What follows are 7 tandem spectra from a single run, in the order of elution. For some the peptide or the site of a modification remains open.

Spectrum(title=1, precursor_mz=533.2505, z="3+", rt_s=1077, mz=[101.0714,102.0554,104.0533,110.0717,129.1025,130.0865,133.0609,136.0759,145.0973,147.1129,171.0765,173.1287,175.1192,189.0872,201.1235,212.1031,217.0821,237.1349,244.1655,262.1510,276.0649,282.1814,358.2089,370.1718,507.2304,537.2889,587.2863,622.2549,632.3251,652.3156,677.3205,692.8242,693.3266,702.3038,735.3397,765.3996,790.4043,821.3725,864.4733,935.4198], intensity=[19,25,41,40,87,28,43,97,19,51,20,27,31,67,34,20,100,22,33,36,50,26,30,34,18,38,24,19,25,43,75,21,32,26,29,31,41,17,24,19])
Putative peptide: ATEREDTYEN[+0.9840]QIK
Match confidence: uncertain, 60%
Alternative assignments: ATEREDTYENQ[+0.9840]IK (outside chance, 15%)
Same sequence; the site is what is uncertain.
Precursor neutral mass: 1596.730 Da
Assigned peaks for the leading candidate:
m/z 101.0714: immonium Q
m/z 102.0554: immonium E
m/z 129.1025: y1-H2O
m/z 130.0865: y1-NH3
m/z 136.0759: immonium Y
m/z 145.0973: a2
m/z 147.1129: y1
m/z 587.2863: b5
m/z 632.3251: y5
m/z 702.3038: b6

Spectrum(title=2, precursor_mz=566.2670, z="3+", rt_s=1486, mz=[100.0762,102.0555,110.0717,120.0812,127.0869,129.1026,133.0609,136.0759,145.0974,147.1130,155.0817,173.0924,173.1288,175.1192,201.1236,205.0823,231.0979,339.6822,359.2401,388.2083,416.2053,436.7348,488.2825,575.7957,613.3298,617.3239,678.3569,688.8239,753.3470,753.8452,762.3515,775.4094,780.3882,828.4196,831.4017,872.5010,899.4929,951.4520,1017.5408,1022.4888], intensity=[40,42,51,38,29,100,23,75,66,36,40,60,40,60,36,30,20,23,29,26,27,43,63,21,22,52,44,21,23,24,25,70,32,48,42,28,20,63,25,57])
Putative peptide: ATEEDKAGNYEEALR isolated at M+1
Match confidence: secure, 99%
Modifications: none
Cleavages seen: 9 of 14
Precursor neutral mass: 1695.779 Da (M+1 peak)
Assigned peaks:
m/z 102.0555: immonium E
m/z 136.0759: immonium Y
m/z 145.0974: a2
m/z 155.0817: b2-H2O
m/z 173.0924: b2
m/z 175.1192: y1
m/z 231.0979: int(TE)
m/z 359.2401: y3
m/z 488.2825: y4
m/z 575.7957: y10++
m/z 617.3239: y5
m/z 688.8239: y12-H2O++
m/z 753.3470: y13-H2O++
m/z 753.8452: y13-NH3++
m/z 762.3515: y13++
m/z 780.3882: y6
m/z 951.4520: y8
m/z 1022.4888: y9

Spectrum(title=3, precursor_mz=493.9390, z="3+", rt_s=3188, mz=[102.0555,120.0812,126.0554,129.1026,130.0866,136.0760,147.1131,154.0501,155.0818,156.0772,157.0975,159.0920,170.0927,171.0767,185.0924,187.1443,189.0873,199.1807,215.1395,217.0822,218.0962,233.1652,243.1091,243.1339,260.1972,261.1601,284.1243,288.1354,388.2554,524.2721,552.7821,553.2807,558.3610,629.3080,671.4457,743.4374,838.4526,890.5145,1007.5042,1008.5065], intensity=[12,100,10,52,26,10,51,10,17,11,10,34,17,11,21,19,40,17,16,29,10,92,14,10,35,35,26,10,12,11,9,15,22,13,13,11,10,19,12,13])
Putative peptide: SELLQ[+0.9840]KLEYDIK
Match confidence: outside chance, 30%
Alternative assignments: SELLQKLEYDIK isolated at M+1 (outside chance, 15%)
The 1 Da shift has two readings: isotope or deamidation.
Precursor neutral mass: 1478.795 Da
Assigned peaks for the leading candidate:
m/z 102.0555: immonium E
m/z 129.1026: y1-H2O
m/z 130.0866: y1-NH3
m/z 136.0760: immonium Y
m/z 147.1131: y1
m/z 189.0873: a2
m/z 217.0822: b2
m/z 260.1972: y2
m/z 890.5145: y7-H2O

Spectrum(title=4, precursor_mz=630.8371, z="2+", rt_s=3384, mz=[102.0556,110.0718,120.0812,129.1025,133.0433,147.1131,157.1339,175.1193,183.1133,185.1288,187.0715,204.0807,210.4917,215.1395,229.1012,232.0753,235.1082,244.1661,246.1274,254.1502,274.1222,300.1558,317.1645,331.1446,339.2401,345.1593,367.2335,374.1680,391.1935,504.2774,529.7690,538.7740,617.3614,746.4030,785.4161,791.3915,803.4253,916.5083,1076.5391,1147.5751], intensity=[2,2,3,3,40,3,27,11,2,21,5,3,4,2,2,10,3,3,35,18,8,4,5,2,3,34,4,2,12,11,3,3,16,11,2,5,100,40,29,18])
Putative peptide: IAC[+57.0215]IGELLSER
Match confidence: secure, 99%
Modifications: carbamidomethylation on C3
Cleavages seen: 9 of 10
Precursor neutral mass: 1259.660 Da
Assigned peaks:
m/z 102.0556: immonium E
m/z 133.0433: immonium C(cam)
m/z 157.1339: a2
m/z 175.1193: y1
m/z 185.1288: b2
m/z 187.0715: int(GE)
m/z 204.0807: int(AC[+57.0215]-CO)
m/z 232.0753: int(AC[+57.0215])
m/z 246.1274: int(C[+57.0215]I-CO)
m/z 274.1222: int(C[+57.0215]I)
m/z 300.1558: int(IGE)
m/z 317.1645: a3
m/z 331.1446: int(C[+57.0215]IG)
m/z 345.1593: b3
m/z 374.1680: y3-NH3
m/z 391.1935: y3
m/z 504.2774: y4
m/z 529.7690: y9-H2O++
m/z 538.7740: y9++
m/z 617.3614: y5
m/z 746.4030: y6
m/z 785.4161: y7-H2O
m/z 803.4253: y7
m/z 916.5083: y8
m/z 1076.5391: y9
m/z 1147.5751: y10

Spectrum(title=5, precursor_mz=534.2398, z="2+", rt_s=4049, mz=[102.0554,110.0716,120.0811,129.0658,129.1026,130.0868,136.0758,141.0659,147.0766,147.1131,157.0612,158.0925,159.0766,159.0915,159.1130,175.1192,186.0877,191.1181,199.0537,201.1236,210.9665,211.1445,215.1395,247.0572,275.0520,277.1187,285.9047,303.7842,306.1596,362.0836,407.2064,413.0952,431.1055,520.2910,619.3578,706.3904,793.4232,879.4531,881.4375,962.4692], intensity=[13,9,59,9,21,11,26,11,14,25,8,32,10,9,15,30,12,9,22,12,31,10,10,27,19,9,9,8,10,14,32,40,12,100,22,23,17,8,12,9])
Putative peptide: C[+39.9949]MSSVLTMR
Match confidence: favoured, 75%
Precursor neutral mass: 1066.465 Da
Assigned peaks:
m/z 158.0925: y1-NH3
m/z 175.1192: y1
m/z 215.1395: int(LT)
m/z 247.0572: a2
m/z 275.0520: b2
m/z 306.1596: y2
m/z 362.0836: b3
m/z 407.2064: y3
m/z 431.1055: b4-H2O
m/z 520.2910: y4
m/z 619.3578: y5
m/z 706.3904: y6
m/z 793.4232: y7

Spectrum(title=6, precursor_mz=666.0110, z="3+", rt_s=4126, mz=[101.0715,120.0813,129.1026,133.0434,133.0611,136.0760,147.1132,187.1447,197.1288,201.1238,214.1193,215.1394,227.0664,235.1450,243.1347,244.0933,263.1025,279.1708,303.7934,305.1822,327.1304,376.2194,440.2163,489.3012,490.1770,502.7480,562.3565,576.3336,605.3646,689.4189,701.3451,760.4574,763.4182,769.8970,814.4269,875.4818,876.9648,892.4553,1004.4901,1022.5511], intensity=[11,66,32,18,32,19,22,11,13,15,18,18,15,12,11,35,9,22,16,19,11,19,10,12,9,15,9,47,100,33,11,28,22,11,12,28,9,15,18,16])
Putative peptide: DQTVKD[+14.0157]LC[+57.0215]FDALSLAGTK
Match confidence: favoured, 65%
Alternative assignments: DQTVK[+14.0157]DLC[+57.0215]FDALSLAGTK (outside chance, 10%)
Same sequence; the site is what is uncertain.
Precursor neutral mass: 1995.011 Da
Assigned peaks for the leading candidate:
m/z 101.0715: immonium Q
m/z 120.0813: immonium F
m/z 129.1026: y1-H2O
m/z 133.0434: immonium C(cam)
m/z 147.1132: y1
m/z 201.1238: int(TV)
m/z 215.1394: int(D[+14.0157]L-CO)
m/z 227.0664: b2-NH3
m/z 243.1347: int(D[+14.0157]L)
m/z 244.0933: b2
m/z 263.1025: int(FD)
m/z 305.1822: y3
m/z 327.1304: b3-H2O
m/z 376.2194: y4
m/z 489.3012: y5
m/z 576.3336: y6
m/z 689.4189: y7
m/z 701.3451: b6
m/z 760.4574: y8
m/z 814.4269: b7
m/z 875.4818: y9
m/z 876.9648: y16++
m/z 1022.5511: y10

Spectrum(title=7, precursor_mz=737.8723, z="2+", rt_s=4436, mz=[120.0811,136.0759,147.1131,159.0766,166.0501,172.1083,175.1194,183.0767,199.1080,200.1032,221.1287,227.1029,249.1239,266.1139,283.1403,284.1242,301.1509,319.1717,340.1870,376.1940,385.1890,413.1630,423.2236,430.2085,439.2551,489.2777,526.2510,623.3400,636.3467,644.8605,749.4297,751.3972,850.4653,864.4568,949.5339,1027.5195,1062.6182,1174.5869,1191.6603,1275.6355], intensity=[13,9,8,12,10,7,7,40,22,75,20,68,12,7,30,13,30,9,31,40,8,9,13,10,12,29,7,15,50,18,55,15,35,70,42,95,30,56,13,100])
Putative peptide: AQTFYDLFLGGSR
Match confidence: secure, 99%
Modifications: none
Cleavages seen: 10 of 12
Precursor neutral mass: 1473.730 Da
Assigned peaks:
m/z 120.0811: immonium F
m/z 136.0759: immonium Y
m/z 172.1083: a2
m/z 175.1194: y1
m/z 183.0767: b2-NH3
m/z 200.1032: b2
m/z 221.1287: int(TF-CO)
m/z 249.1239: int(TF)
m/z 283.1403: b3-H2O
m/z 284.1242: b3-NH3
m/z 301.1509: b3
m/z 319.1717: y3
m/z 376.1940: y4
m/z 430.2085: b4-H2O
m/z 489.2777: y5
m/z 636.3467: y6
m/z 749.4297: y7
m/z 864.4568: y8
m/z 1027.5195: y9
m/z 1174.5869: y10
m/z 1275.6355: y11

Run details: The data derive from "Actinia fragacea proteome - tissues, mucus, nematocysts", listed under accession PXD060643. Species sampled: Actinia fragacea. Sample details: extract: SDT buffer protein extract, trypsin digest. The proteins underwent trypsin digestion. The peptide ions were fragmented by HCD; the mass spectrometer was Q Exactive HF.